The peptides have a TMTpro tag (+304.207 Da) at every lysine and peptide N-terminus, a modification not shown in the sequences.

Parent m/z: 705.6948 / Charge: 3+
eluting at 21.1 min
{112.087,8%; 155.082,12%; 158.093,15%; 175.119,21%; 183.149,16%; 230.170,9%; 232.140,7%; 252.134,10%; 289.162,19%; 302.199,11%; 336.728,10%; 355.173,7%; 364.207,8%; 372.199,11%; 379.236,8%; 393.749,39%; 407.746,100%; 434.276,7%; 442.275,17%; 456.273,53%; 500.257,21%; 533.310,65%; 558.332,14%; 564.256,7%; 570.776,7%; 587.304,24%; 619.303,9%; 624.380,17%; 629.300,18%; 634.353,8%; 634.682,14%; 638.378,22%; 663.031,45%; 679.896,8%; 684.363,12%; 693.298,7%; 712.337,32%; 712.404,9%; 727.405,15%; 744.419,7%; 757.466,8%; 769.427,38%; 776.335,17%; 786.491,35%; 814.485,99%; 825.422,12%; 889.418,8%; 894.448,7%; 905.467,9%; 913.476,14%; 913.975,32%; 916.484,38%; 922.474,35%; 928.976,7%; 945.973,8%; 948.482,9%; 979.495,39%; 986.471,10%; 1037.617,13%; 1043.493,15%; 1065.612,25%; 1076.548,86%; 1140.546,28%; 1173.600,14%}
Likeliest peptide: M(ox)FIGGLSWQTSPDSLR, 90%
Modified residues: oxidation on M1
Formula: C88[13C]7H148N22[15N]2O28S
Calculated monoisotopic mass: 2114.0791 Da
Share of listed intensity explained: 9%
Protein match: RNA-binding protein Musashi homolog 2 (MSI2, Q96DH6)
Residues: 23-38
Organism: Homo sapiens
Precursor neutral mass: 2114.063 Da
Assigned peaks:
{112.087,8% (Imm-R-NH3); 155.082,12% (unassigned); 158.093,15% (y1-NH3); 175.119,21% (y1); 183.149,16% (unassigned); 230.170,9% (unassigned); 232.140,7% (unassigned); 252.134,10% (unassigned); 289.162,19% (unassigned); 302.199,11% (unassigned); 336.728,10% (unassigned); 355.173,7% (unassigned); 364.207,8% (unassigned); 372.199,11% (unassigned); 379.236,8% (unassigned); 393.749,39% (unassigned); 407.746,100% (unassigned); 434.276,7% (unassigned); 442.275,17% (unassigned); 456.273,53% (unassigned); 500.257,21% (unassigned); 533.310,65% (unassigned); 558.332,14% (unassigned); 564.256,7% (unassigned); 570.776,7% (unassigned); 587.304,24% (y5); 619.303,9% (unassigned); 624.380,17% (unassigned); 629.300,18% (unassigned); 634.353,8% (unassigned); 634.682,14% (unassigned); 638.378,22% (unassigned); 663.031,45% (unassigned); 679.896,8% (unassigned); 684.363,12% (p-CH4SO+++); 693.298,7% (unassigned); 712.337,32% (unassigned); 712.404,9% (b3); 727.405,15% (unassigned); 744.419,7% (unassigned); 757.466,8% (unassigned); 769.427,38% (b4); 776.335,17% (unassigned); 786.491,35% (unassigned); 814.485,99% (unassigned); 825.422,12% (unassigned); 889.418,8% (unassigned); 894.448,7% (unassigned); 905.467,9% (unassigned); 913.476,14% (unassigned); 913.975,32% (unassigned); 916.484,38% (unassigned); 922.474,35% (unassigned); 928.976,7% (unassigned); 945.973,8% (unassigned); 948.482,9% (unassigned); 979.495,39% (unassigned); 986.471,10% (unassigned); 1037.617,13% (unassigned); 1043.493,15% (unassigned); 1065.612,25% (unassigned); 1076.548,86% (unassigned); 1140.546,28% (unassigned); 1173.600,14% (unassigned)}

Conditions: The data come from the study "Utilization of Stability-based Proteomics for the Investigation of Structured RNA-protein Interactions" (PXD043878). The sample is from Homo sapiens. Sample details: strain: LNCaP; material: nuclear lysate. The proteins underwent trypsin digestion. For these measurements the instrument was Orbitrap Exploris 480 and fragmentation was done by HCD.